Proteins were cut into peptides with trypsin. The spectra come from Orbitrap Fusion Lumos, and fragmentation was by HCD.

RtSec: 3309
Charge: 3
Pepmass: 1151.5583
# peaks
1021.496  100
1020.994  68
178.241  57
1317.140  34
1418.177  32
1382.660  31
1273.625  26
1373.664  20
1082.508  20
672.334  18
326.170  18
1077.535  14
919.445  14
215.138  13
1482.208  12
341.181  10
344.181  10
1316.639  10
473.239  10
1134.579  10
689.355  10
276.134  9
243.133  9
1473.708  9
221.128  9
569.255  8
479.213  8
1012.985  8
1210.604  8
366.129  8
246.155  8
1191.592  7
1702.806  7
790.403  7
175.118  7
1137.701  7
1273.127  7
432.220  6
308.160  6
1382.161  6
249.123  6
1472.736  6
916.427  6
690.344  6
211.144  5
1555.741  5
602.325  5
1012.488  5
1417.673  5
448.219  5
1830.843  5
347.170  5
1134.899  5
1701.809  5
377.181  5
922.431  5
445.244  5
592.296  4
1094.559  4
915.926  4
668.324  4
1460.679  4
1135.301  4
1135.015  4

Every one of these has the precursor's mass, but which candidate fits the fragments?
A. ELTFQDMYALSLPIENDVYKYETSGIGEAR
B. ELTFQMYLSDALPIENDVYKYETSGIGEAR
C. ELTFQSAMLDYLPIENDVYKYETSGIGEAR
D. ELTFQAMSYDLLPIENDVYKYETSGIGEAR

D, peptide ELTFQAMSYDLLPIENDVYKYETSGIGEAR.

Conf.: 99%
Annotated peaks:
* 1021.496 = y18++ isotope
* 1020.994 = y18++
* 1382.660 = b23++
* 1373.664 = y12
* 1082.508 = y10
* 672.334 = b6-H2O
* 326.170 = b3-H2O
* 1077.535 = y19++
* 919.445 = y9
* 215.138 = a2
* 344.181 = b3
* 1316.639 = y23++
* 473.239 = b4-H2O
* 689.355 = y7
* 276.134 = FQ internal
* 243.133 = b2
* 221.128 = TF-CO internal
* 569.255 = PIEND internal
* 479.213 = SYDL internal
* 1012.985 = y18-NH3++ isotope
* 1210.604 = y11
* 366.129 = SYD internal
* 246.155 = y2
* 1191.592 = y21++
* 1702.806 = y15 isotope
* 790.403 = y8
* 175.118 = y1
* 1273.127 = y22++
* 432.220 = y4
* 1382.161 = y24++
* 249.123 = TF internal
* 1472.736 = y13
* 916.427 = y16++ isotope
* 690.344 = b6
* 211.144 = LP internal
* 602.325 = y6
* 1012.488 = y18-NH3++
* 1417.673 = y25++
* 448.219 = TFQA internal
* 1830.843 = y16
* 347.170 = FQA internal
* 1701.809 = y15
* 377.181 = TFQ internal
* 915.926 = y16++
* 668.324 = PIENDV internal